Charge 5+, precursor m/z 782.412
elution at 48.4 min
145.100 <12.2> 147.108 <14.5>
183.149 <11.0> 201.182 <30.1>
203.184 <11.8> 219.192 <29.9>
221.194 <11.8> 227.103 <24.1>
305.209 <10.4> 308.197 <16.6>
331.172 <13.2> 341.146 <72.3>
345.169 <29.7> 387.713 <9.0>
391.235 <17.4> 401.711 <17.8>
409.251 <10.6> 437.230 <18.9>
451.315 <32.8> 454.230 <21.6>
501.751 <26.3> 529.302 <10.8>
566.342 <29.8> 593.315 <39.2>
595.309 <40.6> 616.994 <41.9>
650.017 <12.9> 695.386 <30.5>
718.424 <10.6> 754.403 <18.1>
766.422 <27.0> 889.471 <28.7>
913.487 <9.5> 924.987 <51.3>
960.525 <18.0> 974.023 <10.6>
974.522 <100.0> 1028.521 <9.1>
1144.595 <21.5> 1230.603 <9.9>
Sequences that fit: {"(itraq8)-SHC(cam)IAEIDK(itraq8)DAVPENLPPLTADFAEDK(itraq8)": 0.99}
Chemical formula: C151[13C]21H275N42[15N]3O55S
Theoretical neutral mass: 3907.0441 Da
Matched intensity: 78%
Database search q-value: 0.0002
Fragment annotation:
145.100 <12.2>[none] 147.108 <14.5>[none]
183.149 <11.0>[none] 201.182 <30.1>[none]
203.184 <11.8>[none] 219.192 <29.9>[none]
221.194 <11.8>[none] 227.103 <24.1>[internal PE]
305.209 <10.4>[whole tag] 308.197 <16.6>[internal LPP]
331.172 <13.2>[none] 341.146 <72.3>[internal PEN]
345.169 <29.7>[b3 2+] 387.713 <9.0>[none]
391.235 <17.4>[none] 401.711 <17.8>[b4 2+]
409.251 <10.6>[none] 437.230 <18.9>[b5 2+]
451.315 <32.8>[y1] 454.230 <21.6>[internal PENL]
501.751 <26.3>[b6 2+] 529.302 <10.8>[b2]
566.342 <29.8>[y2] 593.315 <39.2>[b10 3+]
595.309 <40.6>[internal PPLTAD] 616.994 <41.9>[b11 3+]
650.017 <12.9>[b12 3+] 695.386 <30.5>[y3]
718.424 <10.6>[none] 754.403 <18.1>[y11 2+]
766.422 <27.0>[y4] 889.471 <28.7>[b10 2+]
913.487 <9.5>[y5] 924.987 <51.3>[b11 2+]
960.525 <18.0>[none] 974.023 <10.6>[none]
974.522 <100.0>[b12 2+] 1028.521 <9.1>[y6]
1144.595 <21.5>[b15 2+] 1230.603 <9.9>[b8]

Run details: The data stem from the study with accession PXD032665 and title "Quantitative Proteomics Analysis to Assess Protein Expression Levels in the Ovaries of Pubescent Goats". In terms of species, the sample is from Capra hircus. Conditions of this sample: strain: Anhui white goat; material: ovary; itraq mix: prepubertal and pubertal ovaries. Digested with trypsin. Acquisition was done on Q Exactive HF.